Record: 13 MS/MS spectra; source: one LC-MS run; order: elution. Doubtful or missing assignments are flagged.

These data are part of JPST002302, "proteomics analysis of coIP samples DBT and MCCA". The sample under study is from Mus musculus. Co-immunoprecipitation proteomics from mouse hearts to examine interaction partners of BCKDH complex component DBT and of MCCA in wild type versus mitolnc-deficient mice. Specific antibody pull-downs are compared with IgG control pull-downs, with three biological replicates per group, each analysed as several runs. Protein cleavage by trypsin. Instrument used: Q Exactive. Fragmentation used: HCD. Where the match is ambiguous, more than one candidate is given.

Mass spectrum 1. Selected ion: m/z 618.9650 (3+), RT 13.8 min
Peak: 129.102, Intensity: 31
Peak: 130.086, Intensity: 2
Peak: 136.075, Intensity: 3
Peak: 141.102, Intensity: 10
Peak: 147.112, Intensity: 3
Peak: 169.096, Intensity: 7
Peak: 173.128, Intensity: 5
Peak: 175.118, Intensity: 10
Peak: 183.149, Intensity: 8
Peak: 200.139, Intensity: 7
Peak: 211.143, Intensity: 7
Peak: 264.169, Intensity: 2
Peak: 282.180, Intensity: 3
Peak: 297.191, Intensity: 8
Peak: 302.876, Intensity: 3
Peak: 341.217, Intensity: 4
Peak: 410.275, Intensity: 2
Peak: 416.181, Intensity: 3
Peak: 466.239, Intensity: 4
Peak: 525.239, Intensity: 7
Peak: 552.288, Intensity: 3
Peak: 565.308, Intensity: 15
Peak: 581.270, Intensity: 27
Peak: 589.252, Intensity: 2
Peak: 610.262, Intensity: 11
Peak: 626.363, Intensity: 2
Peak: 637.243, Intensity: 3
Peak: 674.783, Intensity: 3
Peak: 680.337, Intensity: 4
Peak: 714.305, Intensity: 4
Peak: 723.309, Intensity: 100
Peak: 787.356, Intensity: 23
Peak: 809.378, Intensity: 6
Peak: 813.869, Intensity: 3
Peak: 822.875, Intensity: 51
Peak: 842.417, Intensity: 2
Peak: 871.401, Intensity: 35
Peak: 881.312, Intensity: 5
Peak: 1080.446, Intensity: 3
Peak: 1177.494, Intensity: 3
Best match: LPAKPEVSSDEDVQYR with a sodium ion in place of a proton (+21.982 Da); the site is not settled
ID confidence: fairly confident
From protein: Trifunctional enzyme subunit alpha, mitochondrial (Hadha, Q8BMS1) | Protein positions: 661-676 | Taxon: Mus musculus
Peak assignments: y12²⁺ (723.309) | y14²⁺ (822.875) | y15²⁺ (871.401) | y15³⁺ (581.270) | y13²⁺ (787.356) | y4 (565.308) | internal-PA-CO (141.102) | y1 (175.118) | internal-PAK (297.191) | a2 (183.149) | internal-AK (200.139) | b2 (211.143) | internal-PA (169.096) | y13³⁺ (525.239) | y6 (809.378) | y12-H2O²⁺ (714.305) | y3 (466.239) | y5 (680.337) | internal-PE[Cation:Na]VSSD (637.243) | y14-H2O²⁺ (813.869) | y9-H2O (1080.446) | y11²⁺ (674.783) | immonium Y (136.075) | b3 (282.180) | b4 (410.275) | b3-H2O (264.169)

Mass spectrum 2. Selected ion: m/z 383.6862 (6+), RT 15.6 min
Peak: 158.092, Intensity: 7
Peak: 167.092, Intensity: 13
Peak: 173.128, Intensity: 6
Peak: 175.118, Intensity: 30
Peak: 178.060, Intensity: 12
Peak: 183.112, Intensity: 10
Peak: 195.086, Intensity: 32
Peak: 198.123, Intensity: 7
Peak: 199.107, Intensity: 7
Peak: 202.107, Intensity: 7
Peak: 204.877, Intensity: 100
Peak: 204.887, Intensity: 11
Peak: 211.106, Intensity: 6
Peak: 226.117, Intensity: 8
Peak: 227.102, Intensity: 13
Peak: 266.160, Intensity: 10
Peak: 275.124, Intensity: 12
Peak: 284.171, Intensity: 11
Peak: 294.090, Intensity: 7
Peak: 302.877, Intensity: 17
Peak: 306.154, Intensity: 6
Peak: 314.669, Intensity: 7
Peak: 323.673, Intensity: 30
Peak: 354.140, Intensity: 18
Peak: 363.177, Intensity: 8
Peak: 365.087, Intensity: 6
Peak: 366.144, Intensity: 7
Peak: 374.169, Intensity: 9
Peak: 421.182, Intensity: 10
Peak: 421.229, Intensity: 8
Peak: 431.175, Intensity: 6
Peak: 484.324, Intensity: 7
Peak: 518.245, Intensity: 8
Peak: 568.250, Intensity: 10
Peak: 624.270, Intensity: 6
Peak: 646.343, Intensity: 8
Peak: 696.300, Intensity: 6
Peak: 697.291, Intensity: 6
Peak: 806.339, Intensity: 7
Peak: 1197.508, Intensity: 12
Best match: GHPEFEAGNVHTDFIPQHHK
ID confidence: fairly confident
Molecular formula: C103H145N31O30 | Intensity explained: 35% | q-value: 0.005 | From protein: Methylcrotonoyl-CoA carboxylase subunit alpha, mitochondrial (Mccc1, Q99MR8) | Protein positions: 471-490 | Taxon: Mus musculus
Peak assignments: b2 (195.086) | y5²⁺ (323.673) | internal-HTD (354.140) | a2 (167.092) | y2 (284.171) | b4 (421.182) | b5 (568.250) | y2-H2O (266.160) | internal-PEF (374.169) | internal-PQH (363.177) | y3 (421.229) | y5 (646.343) | b6 (697.291) | b13²⁺ (696.300)

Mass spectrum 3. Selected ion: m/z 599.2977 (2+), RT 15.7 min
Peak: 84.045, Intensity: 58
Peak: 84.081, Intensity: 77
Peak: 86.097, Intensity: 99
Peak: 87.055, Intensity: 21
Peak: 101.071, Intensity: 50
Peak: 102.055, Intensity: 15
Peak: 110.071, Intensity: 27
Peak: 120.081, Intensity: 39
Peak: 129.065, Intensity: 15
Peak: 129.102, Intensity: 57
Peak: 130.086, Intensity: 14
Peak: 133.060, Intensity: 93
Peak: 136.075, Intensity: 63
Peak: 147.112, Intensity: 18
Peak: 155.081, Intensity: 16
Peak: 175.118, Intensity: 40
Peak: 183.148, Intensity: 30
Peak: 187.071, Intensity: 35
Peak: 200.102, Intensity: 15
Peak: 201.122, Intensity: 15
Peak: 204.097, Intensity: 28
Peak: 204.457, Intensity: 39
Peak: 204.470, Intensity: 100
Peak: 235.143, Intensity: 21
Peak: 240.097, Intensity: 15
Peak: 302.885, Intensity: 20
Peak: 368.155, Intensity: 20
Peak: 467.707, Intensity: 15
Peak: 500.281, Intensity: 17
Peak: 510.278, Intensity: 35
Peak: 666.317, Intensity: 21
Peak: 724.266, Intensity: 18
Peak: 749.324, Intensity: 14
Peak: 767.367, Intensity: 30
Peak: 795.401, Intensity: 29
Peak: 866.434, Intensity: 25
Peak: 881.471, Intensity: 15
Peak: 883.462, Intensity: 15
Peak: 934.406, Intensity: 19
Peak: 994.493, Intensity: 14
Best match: KVFFSEGAQAN
ID confidence: fairly confident
Molecular formula: C54H80N14O17 | Intensity explained: 37% | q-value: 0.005 | From protein: Methylcrotonoyl-CoA carboxylase subunit alpha, mitochondrial (Mccc1, Q99MR8) | Protein positions: 692-702 | Taxon: Mus musculus
Peak assignments: y1 (133.060) | immonium K-NH3 (84.081) | immonium E-H2O (84.045) | immonium Q (101.071) | immonium F (120.081) | y2-NH3 (187.071) | b7 (795.401) | y2 (204.097) | b8 (866.434) | immonium N (87.055) | immonium E (102.055) | b9 (994.493)

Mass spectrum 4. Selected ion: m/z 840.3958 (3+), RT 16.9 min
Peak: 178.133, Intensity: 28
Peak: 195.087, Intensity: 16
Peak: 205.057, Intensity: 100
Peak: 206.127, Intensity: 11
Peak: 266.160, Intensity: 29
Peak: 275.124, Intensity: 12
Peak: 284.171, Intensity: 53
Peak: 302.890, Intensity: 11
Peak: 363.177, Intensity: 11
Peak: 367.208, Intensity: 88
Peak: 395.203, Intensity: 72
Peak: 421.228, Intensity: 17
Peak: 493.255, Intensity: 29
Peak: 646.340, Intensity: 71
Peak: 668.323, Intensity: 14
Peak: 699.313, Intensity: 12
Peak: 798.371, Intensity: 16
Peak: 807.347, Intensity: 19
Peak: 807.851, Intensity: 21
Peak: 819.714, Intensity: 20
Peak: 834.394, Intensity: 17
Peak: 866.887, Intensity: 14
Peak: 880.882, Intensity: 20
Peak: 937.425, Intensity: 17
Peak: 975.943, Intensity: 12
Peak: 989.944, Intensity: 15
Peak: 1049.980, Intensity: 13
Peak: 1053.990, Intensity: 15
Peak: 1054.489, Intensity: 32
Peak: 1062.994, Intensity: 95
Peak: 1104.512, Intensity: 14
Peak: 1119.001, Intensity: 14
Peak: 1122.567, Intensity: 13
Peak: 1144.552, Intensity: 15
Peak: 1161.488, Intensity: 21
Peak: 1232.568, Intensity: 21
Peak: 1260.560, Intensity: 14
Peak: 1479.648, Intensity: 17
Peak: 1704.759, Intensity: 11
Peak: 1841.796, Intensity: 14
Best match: LSGHPEFEAGNVHTDFIPQHHK and a sodium ion in place of a proton (+21.982 Da), position not fixed by the fragments
ID confidence: tentative
Peak assignments: y18²⁺ (1062.994) | a4 (367.208) | b4 (395.203) | y5 (646.340) | y2 (284.171) | y18-NH3²⁺ (1054.489) | y2-H2O (266.160) | b15²⁺ M+1 (807.851) | a12 (1232.568) | b11 (1161.488) | b16²⁺ (880.882) | b15²⁺ (807.347) | y3 (421.228) | b17²⁺ (937.425) | precursor-H2O³⁺ (834.394) | internal-GH (195.087) | y18-H2O²⁺ (1053.990) | b12 (1260.560) | b19²⁺ (1049.980) | y9 (1122.567) | internal-HH (275.124) | b13²⁺ (699.313) | internal-PQH (363.177)

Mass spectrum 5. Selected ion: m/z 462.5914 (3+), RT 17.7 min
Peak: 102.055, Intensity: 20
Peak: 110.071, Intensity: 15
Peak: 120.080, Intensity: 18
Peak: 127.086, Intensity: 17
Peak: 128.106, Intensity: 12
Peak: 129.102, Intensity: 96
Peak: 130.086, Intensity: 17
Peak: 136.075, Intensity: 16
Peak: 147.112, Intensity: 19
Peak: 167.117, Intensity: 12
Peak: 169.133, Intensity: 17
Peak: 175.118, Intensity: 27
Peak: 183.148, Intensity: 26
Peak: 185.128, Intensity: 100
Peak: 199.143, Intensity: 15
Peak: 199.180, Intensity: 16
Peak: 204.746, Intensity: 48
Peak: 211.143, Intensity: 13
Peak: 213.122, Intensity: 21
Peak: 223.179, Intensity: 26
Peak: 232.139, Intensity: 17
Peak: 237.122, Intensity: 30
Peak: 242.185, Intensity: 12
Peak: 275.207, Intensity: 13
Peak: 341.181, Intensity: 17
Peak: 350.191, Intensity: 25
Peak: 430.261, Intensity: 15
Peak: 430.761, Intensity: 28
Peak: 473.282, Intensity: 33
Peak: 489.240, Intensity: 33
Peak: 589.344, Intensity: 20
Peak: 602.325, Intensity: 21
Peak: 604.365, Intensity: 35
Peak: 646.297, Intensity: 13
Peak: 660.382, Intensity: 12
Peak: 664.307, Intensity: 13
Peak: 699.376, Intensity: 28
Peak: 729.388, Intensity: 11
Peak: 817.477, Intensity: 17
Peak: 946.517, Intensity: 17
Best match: [Acetyl]-GLAGVENVSELKK
ID confidence: fairly confident
Molecular formula: C60H104N16O21 | Intensity explained: 39% | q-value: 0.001 | From protein: Glycogen phosphorylase, muscle form (Pygm, Q9WUB3) | Protein positions: 18-30 | Taxon: Mus musculus
Peak assignments: a2 (185.128) | y1-H2O (129.102) | y5 (604.365) | b2 (213.122) | immonium E (102.055) | y1 (147.112) | b4 (341.181) | y7 (817.477) | y8 (946.517) | y1-NH3 (130.086) | y2 (275.207)

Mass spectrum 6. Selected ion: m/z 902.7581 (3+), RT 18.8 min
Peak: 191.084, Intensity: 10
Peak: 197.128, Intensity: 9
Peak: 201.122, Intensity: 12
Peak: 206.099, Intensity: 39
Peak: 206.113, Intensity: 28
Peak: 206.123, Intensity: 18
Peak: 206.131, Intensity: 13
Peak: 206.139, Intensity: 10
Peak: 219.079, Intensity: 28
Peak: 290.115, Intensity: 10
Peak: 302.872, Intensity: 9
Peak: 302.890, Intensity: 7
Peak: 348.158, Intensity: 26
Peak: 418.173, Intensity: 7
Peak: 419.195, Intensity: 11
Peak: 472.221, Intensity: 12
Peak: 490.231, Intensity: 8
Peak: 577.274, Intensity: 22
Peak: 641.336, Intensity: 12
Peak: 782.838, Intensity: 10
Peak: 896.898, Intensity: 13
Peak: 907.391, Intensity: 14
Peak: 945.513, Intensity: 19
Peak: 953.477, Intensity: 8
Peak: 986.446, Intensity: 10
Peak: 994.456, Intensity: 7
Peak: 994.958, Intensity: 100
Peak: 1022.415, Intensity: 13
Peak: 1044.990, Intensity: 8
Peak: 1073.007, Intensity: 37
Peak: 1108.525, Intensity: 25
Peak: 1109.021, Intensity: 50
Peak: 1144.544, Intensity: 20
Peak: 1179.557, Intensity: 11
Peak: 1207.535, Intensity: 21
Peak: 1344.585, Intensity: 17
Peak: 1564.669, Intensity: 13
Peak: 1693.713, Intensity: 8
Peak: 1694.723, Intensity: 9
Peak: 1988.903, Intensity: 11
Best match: SIM[Oxidation]AAAGVPVVEGYHGKDQSDQ[Deamidated]C[Carbamidomethyl]LR picked at isotope +1
ID confidence: fairly confident
Molecular formula: C113H181N33O40S2 | Intensity explained: 71% | From protein: Methylcrotonoyl-CoA carboxylase subunit alpha, mitochondrial (Mccc1, Q99MR8) | Protein positions: 164-188 | Taxon: Mus musculus
Peak assignments: y17²⁺ (994.958) | y20²⁺ M+1 (1109.021) | y19²⁺ (1073.007) | internal-M[Oxidation]A (219.079) | b3 (348.158) | y20²⁺ (1108.525) | y4 (577.274) | y10 (1207.535) | y11 (1344.585) | y7 (907.391) | y15²⁺ (896.898) | y13 (1564.669) | y8 (1022.415) | b5-H2O (472.221) | b2 (201.122) | y22²⁺ (1179.557) | y17 (1988.903) | b4 (419.195) | y13²⁺ (782.838) | internal-M[Oxidation]A-CO (191.084) | y17-NH3²⁺ (986.446) | internal-M[Oxidation]AA (290.115) | internal-VP (197.128) | y14 M+1 (1694.723) | b5 (490.231) | y14 (1693.713)

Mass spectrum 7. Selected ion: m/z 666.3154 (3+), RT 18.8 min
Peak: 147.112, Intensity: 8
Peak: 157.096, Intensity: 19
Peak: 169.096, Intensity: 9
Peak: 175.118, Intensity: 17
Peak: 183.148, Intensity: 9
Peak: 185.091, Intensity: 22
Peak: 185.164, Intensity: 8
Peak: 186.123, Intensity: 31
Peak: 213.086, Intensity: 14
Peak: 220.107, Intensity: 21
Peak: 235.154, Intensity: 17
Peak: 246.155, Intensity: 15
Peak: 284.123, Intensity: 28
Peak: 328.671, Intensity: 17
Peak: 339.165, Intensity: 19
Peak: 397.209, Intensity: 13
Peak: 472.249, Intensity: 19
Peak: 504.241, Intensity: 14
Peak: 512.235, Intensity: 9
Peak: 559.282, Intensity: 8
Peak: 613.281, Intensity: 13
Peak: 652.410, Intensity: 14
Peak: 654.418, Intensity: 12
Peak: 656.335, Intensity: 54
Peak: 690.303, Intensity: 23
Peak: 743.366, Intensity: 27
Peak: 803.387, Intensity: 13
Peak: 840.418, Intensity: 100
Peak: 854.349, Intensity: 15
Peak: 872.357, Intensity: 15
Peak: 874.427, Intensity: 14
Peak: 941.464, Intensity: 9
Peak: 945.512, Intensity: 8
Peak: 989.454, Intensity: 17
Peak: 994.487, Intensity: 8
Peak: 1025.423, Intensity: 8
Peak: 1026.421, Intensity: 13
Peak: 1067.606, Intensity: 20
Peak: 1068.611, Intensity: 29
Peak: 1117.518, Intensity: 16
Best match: DPALDTN[Deamidated]GSLATPSPSPEAR
ID confidence: fairly confident
Molecular formula: C83H133N23O34 | Intensity explained: 55% | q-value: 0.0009 | From protein: LIM domain-binding protein 3 (Ldb3, Q9JKS4) | Protein positions: 108-127 | Taxon: Mus musculus
Peak assignments: y8 (840.418) | y6 (656.335) | b3 (284.123) | y7 (743.366) | a2 (185.091) | y4 (472.249) | y1 (175.118) | y6²⁺ (328.671) | b9 (872.357) | y2 (246.155) | b9-H2O (854.349) | b2 (213.086) | b4 (397.209) | b6 (613.281) | internal-PA (169.096) | y9 (941.464) | b5 (512.235) | y5 (559.282) | y10-H2O (994.487)

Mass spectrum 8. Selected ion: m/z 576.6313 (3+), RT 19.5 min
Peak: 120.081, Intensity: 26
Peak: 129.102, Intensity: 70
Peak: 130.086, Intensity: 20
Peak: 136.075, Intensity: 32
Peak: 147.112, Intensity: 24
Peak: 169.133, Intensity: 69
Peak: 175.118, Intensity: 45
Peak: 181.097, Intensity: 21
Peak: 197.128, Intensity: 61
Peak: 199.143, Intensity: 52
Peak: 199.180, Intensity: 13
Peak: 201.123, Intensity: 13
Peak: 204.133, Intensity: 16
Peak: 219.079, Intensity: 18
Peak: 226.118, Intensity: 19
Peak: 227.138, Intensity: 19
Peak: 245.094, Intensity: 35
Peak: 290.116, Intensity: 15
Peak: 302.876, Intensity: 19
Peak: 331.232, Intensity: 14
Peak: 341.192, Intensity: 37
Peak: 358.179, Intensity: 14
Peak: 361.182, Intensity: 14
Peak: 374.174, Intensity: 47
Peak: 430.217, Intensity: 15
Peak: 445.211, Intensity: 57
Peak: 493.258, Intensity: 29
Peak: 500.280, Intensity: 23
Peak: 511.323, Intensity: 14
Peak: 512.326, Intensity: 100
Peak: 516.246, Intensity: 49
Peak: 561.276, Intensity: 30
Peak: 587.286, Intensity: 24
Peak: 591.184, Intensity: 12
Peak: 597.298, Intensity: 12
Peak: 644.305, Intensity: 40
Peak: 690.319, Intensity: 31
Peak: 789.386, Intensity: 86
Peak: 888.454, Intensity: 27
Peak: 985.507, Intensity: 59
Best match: [Delta:H(2)C(2)]-SIM[Oxidation]AAAGVPVVEGYHGK
ID confidence: fairly confident
Intensity explained: 69% | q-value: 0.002 | From protein: Methylcrotonoyl-CoA carboxylase subunit alpha, mitochondrial (Mccc1, Q99MR8) | Protein positions: 164-180 | Taxon: Mus musculus
Peak assignments: y7 (789.386) | y1-H2O (129.102) | internal-VP-CO (169.133) | internal-VP (197.128) | y9 (985.507) | b4 (445.211) | a2 (199.143) | b5 (516.246) | b3 (374.174) | b7 (644.305) | y3 (341.192) | immonium Y (136.075) | y6 (690.319) | y5 (561.276) | y9²⁺ (493.258) | y8 (888.454) | y1 (147.112) | b6 (587.286) | y1-NH3 (130.086) | b2 (227.138) | internal-M[Oxidation]A (219.079) | y2 (204.133) | internal-M[Oxidation]AA (290.116)

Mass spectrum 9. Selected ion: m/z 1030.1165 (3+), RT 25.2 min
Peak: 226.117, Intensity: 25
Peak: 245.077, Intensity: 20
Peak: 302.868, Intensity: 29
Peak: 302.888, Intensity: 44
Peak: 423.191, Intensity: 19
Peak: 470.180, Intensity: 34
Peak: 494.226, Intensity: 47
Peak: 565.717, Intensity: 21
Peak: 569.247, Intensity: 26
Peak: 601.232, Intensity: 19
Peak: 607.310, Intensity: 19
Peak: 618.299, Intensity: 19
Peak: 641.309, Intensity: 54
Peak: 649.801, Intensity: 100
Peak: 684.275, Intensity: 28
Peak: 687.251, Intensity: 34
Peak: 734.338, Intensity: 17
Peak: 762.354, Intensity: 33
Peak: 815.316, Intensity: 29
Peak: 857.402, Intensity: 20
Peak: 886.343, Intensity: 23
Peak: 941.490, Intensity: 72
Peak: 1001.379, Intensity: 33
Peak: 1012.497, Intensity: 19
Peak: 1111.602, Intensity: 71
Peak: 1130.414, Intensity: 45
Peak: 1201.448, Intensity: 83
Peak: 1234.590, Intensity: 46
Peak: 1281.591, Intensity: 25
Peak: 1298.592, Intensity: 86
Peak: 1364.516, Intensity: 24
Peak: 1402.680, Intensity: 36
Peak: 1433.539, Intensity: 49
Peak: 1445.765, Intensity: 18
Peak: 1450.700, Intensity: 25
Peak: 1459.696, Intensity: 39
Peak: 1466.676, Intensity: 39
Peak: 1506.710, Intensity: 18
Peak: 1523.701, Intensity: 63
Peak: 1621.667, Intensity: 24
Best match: NSMHVDMADEAYSIGPAPSQQ[Deamidated]SYLAM[Oxidation]EK picked at isotope +1
ID confidence: tentative
Other contenders: NSMHVDMADEAYSIGPAPSQ[Deamidated]QSYLAM[Oxidation]EK picked at isotope +1 [tentative]
From protein: Methylcrotonoyl-CoA carboxylase subunit alpha, mitochondrial (Mccc1, Q99MR8) | Protein positions: 81-108 | Taxon: Mus musculus
Peak assignments (best match): y11²⁺ (649.801) | y11 (1298.592) | b11 (1201.448) | y14 (1523.701) | b13-H2O (1433.539) | y4 (494.226) | y11-CH4SO (1234.590) | b10 (1130.414) | y14-CH4SO (1459.696) | y13 (1466.676) | y13-CH4SO (1402.680) | b4 (470.180) | y14²⁺ (762.354) | b9 (1001.379) | b7 (815.316) | b6 (684.275) | b5 (569.247) | internal-GPA (226.117) | b15 (1621.667) | b12 (1364.516) | b8 (886.343) | b10²⁺ (565.717) | internal-DE (245.077) | y7 (857.402) | y5 (607.310) | y3 (423.191) | b11²⁺ (601.232)

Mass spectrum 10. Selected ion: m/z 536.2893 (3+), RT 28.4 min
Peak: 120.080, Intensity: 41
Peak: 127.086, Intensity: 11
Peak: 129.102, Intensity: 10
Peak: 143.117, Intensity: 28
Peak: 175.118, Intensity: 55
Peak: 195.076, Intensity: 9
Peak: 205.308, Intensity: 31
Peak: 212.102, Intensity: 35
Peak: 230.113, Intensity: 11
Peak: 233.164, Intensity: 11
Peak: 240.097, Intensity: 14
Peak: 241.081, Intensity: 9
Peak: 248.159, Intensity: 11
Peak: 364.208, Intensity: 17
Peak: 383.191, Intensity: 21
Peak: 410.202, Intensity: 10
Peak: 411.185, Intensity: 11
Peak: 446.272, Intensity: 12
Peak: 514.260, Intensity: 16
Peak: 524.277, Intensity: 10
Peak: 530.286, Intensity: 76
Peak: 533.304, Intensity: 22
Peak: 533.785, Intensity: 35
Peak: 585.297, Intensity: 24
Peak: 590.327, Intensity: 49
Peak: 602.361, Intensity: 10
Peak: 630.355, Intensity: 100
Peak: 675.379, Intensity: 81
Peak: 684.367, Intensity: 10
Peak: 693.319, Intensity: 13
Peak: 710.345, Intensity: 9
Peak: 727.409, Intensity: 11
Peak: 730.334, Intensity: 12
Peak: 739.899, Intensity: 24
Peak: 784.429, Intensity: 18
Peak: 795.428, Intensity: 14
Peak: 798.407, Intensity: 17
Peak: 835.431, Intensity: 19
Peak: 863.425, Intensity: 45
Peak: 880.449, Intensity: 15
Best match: not identified

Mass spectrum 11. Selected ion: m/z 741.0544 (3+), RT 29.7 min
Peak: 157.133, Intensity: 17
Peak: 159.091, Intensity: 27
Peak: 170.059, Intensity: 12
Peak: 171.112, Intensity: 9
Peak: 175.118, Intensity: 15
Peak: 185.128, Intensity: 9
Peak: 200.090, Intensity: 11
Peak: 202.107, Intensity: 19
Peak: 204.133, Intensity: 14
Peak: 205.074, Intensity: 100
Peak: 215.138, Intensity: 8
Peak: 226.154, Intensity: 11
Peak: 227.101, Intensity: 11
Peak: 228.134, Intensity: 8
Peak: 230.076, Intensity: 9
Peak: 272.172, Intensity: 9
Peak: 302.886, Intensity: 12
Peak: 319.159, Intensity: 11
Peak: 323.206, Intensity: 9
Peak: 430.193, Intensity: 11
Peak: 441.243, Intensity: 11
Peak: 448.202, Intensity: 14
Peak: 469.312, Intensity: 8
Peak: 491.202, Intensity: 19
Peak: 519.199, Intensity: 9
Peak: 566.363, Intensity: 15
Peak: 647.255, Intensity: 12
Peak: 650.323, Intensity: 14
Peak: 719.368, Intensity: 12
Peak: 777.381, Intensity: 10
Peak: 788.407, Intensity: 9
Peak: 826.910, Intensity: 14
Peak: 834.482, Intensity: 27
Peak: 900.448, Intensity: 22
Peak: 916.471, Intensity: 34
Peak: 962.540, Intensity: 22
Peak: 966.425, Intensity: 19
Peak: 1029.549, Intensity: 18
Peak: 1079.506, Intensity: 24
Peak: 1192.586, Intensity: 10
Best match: GHLDNISNN[Deamidated]LLIGAINIEN[Deamidated]GK
ID confidence: tentative
Other contenders: GHLDNISN[Deamidated]NLLIGAINIEN[Deamidated]GK [doubtful]
Same sequence; the site is what is uncertain.
From protein: Aconitate hydratase, mitochondrial (Aco2, Q99KI0) | Protein positions: 608-628 | Taxon: Mus musculus
Peak assignments (best match): y9 (916.471) | b10 (1079.506) | b9 (966.425) | y10 (1029.549) | y4 (448.202) | y2 (204.133) | b6 (650.323) | y3 (319.159) | y4-H2O (430.193) | b11 (1192.586) | y7 (788.407)

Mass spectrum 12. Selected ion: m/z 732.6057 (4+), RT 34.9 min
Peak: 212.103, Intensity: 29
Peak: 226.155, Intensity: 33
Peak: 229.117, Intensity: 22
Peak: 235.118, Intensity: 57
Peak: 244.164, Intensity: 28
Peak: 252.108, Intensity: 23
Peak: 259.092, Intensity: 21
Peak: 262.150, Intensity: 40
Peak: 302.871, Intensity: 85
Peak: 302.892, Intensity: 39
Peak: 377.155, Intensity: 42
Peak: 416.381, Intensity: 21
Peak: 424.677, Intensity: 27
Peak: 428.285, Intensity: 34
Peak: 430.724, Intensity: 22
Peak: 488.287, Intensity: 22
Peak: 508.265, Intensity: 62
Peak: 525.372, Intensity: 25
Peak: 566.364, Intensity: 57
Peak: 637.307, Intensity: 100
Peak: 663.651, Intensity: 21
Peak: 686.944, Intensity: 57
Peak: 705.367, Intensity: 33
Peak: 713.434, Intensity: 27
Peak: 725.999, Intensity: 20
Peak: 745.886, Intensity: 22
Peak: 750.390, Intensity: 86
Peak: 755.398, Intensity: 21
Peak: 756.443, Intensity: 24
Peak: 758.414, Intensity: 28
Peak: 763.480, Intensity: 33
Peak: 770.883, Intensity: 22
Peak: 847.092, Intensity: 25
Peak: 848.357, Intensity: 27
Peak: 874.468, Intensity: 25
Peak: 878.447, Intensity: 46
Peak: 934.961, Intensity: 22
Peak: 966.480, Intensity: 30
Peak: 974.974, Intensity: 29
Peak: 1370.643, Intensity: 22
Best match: HPN[Deamidated]GTQETILLNHTFN[Deamidated]ETQIEWFR
ID confidence: tentative
Other contenders: HPN[Deamidated]GTQETILLN[Deamidated]HTFNETQIEWFR [doubtful]; HPNGTQ[Deamidated]ETILLNHTFN[Deamidated]ETQIEWFR [doubtful]; HPNGTQETILLNHTFN[Deamidated]ETQIEWFR picked at isotope +1 [doubtful]
Peak assignments (best match): y4 (637.307) | y5 (750.390) | y3 (508.265) | b2 (235.118) | y6 (878.447) | b8-H2O²⁺ (424.677) | b8-H2O (848.357) | y6-H2O²⁺ (430.724) | y10 (1370.643)

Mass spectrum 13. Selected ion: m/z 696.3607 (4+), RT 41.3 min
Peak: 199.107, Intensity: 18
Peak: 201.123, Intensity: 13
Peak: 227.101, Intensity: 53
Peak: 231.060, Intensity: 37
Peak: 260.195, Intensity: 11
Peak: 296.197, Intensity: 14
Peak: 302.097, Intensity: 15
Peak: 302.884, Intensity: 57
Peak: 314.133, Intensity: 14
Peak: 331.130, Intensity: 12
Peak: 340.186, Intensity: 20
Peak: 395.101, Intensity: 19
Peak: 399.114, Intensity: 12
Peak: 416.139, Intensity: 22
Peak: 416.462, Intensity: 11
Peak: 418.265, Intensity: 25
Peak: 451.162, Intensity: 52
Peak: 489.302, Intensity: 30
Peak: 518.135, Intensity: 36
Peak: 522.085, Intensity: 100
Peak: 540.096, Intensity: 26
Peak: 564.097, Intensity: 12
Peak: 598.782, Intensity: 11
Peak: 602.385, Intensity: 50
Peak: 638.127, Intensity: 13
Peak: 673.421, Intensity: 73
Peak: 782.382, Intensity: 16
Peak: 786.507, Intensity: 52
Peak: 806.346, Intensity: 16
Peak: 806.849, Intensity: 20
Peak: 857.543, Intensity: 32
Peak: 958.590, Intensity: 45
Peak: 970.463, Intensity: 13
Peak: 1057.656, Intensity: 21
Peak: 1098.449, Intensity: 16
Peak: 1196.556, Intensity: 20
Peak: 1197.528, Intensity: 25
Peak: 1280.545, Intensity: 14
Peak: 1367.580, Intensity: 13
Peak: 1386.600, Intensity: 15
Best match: N[Deamidated]DANPETHAFVTSPEIVTALAIAGTLK picked at isotope +1
ID confidence: fairly confident
Molecular formula: C123H197N31O42 | Intensity explained: 58% | From protein: Aconitate hydratase, mitochondrial (Aco2, Q99KI0) | Protein positions: 480-506 | Taxon: Mus musculus
Peak assignments: y7 (673.421) | internal-PE (227.101) | y8 (786.507) | y6 (602.385) | y10 (958.590) | b2 (231.060) | y9 (857.543) | y5 (489.302) | y4 (418.265) | b4 (416.139) | y11 (1057.656) | b15²⁺ M+1 (806.849) | internal-PEI (340.186) | internal-PE-CO (199.107) | b10 (1098.449) | b15²⁺ (806.346) | b3 (302.097) | b12-H2O (1280.545) | internal-SPE (314.133) | b13-H2O (1367.580) | y4-NH3²⁺ (201.123) | b4-NH3 (399.114) | y2 (260.195)